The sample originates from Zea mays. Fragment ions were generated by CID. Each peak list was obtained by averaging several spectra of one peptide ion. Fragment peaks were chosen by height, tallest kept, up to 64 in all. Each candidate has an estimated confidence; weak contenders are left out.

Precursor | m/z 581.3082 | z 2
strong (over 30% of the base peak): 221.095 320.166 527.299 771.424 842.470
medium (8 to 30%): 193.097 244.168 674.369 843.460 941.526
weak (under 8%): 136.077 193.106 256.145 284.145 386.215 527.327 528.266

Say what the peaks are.
244.168 y2 | 527.299 y4 | 674.369 y5 | 771.424 y6 | 386.215 y6++ | 842.470 y7 | 941.526 y8 | 221.095 b2 | 320.166 b3 | 193.097 a2 | 256.145 PW-CO internal | 284.145 PW internal | 528.266 PFPW internal | 136.077 imm. Y | 843.460 y7 isotope

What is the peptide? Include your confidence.
GYVAPFPWPK (confident, 99%)

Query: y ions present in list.
y2, y4, y5, y6, y7 and y8.

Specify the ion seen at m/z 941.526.
The peak at m/z 941.526 comes from y8, that is, the last 8 residues (VAPFPWPK), charge 1+.